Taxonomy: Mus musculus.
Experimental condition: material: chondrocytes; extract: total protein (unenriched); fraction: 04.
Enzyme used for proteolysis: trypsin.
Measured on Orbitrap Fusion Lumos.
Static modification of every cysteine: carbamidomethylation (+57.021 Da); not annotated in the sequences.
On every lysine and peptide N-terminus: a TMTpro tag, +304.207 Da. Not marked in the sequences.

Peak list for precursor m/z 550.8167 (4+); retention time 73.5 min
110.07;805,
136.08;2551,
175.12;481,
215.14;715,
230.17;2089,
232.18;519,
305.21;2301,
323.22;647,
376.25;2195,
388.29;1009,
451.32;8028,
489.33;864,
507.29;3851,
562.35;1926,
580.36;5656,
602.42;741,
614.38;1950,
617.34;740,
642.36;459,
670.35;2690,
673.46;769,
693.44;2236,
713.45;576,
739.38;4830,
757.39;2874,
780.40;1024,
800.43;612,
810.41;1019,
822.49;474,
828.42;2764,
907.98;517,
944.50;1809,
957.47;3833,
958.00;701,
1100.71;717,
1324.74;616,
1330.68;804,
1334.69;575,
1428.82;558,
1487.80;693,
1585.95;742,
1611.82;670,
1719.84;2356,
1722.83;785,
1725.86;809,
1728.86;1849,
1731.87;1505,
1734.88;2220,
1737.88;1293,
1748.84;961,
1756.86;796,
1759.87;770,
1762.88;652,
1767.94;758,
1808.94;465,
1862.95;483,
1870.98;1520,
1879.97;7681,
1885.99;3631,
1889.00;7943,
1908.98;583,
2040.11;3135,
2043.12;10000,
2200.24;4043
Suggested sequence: KESYSVYVYK plus a sodium ion in place of a proton (+21.982 Da), site not determined, 0.40
Peak labels: 451.32 -> y1; 2200.24 -> precursor; 136.08 -> immonium Y; 305.21 -> tag ion; 614.38 -> y2; 1487.80 -> b7; 1324.74 -> b6; 713.45 -> y3